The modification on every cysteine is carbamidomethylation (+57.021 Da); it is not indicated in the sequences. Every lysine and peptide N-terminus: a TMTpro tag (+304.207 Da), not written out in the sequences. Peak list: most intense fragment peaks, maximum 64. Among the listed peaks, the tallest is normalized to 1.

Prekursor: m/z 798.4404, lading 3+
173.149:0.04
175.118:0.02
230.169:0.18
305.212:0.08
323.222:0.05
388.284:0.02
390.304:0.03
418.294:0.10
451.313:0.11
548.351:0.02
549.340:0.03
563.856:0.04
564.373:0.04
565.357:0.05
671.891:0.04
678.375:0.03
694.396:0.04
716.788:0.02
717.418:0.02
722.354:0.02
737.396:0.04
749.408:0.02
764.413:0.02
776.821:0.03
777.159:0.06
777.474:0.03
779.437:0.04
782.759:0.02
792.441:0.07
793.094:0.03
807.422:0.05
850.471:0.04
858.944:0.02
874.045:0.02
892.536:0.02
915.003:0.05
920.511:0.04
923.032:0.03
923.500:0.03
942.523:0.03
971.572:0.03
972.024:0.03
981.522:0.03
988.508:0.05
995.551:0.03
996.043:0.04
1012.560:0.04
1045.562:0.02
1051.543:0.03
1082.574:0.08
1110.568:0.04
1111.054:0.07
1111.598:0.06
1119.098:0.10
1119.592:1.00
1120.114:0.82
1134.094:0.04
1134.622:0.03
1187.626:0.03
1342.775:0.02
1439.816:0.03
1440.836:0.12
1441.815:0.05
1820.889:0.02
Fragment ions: y1 (451.313) | y2 (565.357) | y3 (694.396) | y4++ (563.856) | y6 (1342.775) | y6++ (671.891) | y11++ (988.508) | b1 (418.294) | b2 (549.340) | b3 (678.375) | b4 (807.422) | b5 (920.511) | b6 (1051.543) | b9++ (850.471) | b10++ (915.003) | b11++ (972.024) | a1 (390.304) | precursor-H2O+++ (792.441) | tag ion (305.212)
Best match: LMEEIMSEKENK - 0.99
Explained intensity: 21%
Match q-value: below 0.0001
Measured neutral mass: 2392.299 Da
Order taken from the database: S7-E8

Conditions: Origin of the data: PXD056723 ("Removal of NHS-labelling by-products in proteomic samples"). Organisms in this study: Homo sapiens and Bos taurus. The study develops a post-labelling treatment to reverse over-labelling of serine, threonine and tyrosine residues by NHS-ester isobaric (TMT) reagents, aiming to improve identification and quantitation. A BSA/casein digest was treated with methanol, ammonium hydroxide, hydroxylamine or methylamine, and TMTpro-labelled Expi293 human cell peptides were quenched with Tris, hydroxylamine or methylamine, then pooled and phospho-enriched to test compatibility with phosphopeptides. The sample: strain: Expi293; material: cell line tryptic peptides; treatment: Tris quench. Proteins were digested with trypsin. The instrument in this experiment was Orbitrap Ascend; ions were fragmented by HCD.